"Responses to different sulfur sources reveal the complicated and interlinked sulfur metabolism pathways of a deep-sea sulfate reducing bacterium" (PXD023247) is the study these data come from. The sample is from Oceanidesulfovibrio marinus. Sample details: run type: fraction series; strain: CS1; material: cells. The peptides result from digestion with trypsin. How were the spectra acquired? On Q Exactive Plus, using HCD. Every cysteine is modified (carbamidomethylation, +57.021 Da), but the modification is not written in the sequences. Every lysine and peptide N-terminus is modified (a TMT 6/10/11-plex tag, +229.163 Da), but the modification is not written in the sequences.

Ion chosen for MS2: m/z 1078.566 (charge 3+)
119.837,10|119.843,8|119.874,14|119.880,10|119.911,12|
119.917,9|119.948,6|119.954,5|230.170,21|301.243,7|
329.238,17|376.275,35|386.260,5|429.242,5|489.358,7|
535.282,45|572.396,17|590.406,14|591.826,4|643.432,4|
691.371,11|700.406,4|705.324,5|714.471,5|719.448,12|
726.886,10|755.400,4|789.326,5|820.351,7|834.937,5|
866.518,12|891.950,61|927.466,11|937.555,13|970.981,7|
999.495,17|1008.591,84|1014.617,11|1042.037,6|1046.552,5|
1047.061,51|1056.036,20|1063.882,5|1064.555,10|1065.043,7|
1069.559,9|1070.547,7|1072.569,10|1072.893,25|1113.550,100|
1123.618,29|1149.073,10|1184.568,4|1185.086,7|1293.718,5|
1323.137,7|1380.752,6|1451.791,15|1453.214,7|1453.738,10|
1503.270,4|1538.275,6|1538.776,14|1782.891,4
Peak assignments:
376.275	y1
489.358	y2
590.406	y3
719.448	y4
866.518	y5
937.555	y6
1008.591	y7
1123.618	y8
1293.718	y10
1380.752	y11
1451.791	y12
1453.214	y29²⁺
329.238	b1
386.260	b2
429.242	b8²⁺
1069.559	b10
535.282	b10²⁺
591.826	b11²⁺
691.371	b13²⁺
726.886	b14²⁺
755.400	b15²⁺
1782.891	b18
891.950	b18²⁺
927.466	b19²⁺
970.981	b20²⁺
999.495	b21²⁺
1056.036	b22²⁺
1113.550	b23²⁺
1149.073	b24²⁺
572.396	y3-H2O
301.243	a1
1072.569	parent-H2O³⁺
1072.893	parent-NH3³⁺
230.170	tag ion
Assignment: VGGSGGGRPDLAQAGGTDASGIN(deam)AAFETLK
Confidence: 99%
Other contenders: -
Mods: deamidation on N23
Formula: C132[13C]8H227N37[15N]2O48
Theoretical neutral mass: 3232.6730 Da
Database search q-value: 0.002
Source protein: Alanine--tRNA ligase (alaS, A0ABX6NMT4)